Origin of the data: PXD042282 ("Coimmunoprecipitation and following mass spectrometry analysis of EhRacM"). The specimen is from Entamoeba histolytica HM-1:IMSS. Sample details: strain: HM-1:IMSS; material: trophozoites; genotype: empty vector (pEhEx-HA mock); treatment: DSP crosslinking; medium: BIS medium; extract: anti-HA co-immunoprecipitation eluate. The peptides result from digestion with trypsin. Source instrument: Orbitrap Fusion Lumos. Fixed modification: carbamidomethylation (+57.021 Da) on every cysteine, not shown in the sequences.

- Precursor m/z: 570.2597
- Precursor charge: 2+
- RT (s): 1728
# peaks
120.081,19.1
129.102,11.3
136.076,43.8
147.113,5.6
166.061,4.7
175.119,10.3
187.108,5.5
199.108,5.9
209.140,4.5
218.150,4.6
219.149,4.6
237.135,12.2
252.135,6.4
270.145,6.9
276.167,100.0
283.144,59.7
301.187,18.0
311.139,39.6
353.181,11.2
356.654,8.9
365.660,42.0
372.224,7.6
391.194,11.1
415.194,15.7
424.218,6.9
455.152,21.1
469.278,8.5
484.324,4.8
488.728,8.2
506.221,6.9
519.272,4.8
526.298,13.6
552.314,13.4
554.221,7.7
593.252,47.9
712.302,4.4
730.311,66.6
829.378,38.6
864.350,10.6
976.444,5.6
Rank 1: YFVHSDDTR [99%]
Molecular formula: C50H70N14O17; Calculated mass: 1138.5043 Da; Order taken from the database: none
Peak assignments: 175.119 = y1; 276.167 = y2; 391.194 = y3; 506.221 = y4; 593.252 = y5; 730.311 = y6; 365.660 = y6(2+); 829.378 = y7; 415.194 = y7(2+); 976.444 = y8; 488.728 = y8(2+); 311.139 = b2; 864.350 = b7; 712.302 = y6-18; 356.654 = y6-18(2+); 283.144 = a2; 209.140 = internal VH-28; 237.135 = internal VH; 455.152 = internal HSDD; 120.081 = Imm-F; 136.076 = Imm-Y